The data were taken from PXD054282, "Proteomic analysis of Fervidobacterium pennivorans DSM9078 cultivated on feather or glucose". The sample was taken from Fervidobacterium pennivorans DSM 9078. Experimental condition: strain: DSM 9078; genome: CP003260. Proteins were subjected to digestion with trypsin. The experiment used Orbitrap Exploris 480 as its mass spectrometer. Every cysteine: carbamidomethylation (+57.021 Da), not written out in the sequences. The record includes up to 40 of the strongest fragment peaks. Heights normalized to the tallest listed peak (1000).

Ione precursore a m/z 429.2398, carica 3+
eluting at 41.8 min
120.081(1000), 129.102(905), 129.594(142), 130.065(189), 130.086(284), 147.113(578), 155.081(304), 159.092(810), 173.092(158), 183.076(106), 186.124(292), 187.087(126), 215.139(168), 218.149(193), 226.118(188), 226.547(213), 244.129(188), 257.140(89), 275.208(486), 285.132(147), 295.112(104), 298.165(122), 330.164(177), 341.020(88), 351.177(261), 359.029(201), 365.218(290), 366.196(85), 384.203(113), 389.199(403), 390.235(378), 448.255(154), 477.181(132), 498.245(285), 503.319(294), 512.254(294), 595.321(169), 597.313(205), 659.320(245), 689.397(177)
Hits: {"NVHFVWIDKK": "very strong"}
Chemical formula: C62H92N16O14; Mass error: -0.2 ppm; Backbone bonds with an ion: 7 of 9
Matched peaks: {"imm F": 120.081, "y1-H2O": 129.102, "imm W": 159.092, "y1": 147.113, "y2": 275.208, "y3": 390.235, "y4": 503.319, "a2": 186.124, "b4": 498.245, "y1-NH3": 130.086, "b3": 351.177, "b5": 597.313, "int. DK": 244.129, "y5": 689.397, "int. HF": 285.132, "y2-NH3^2": 129.594, "int. VHF": 384.203, "int. HF-CO": 257.140}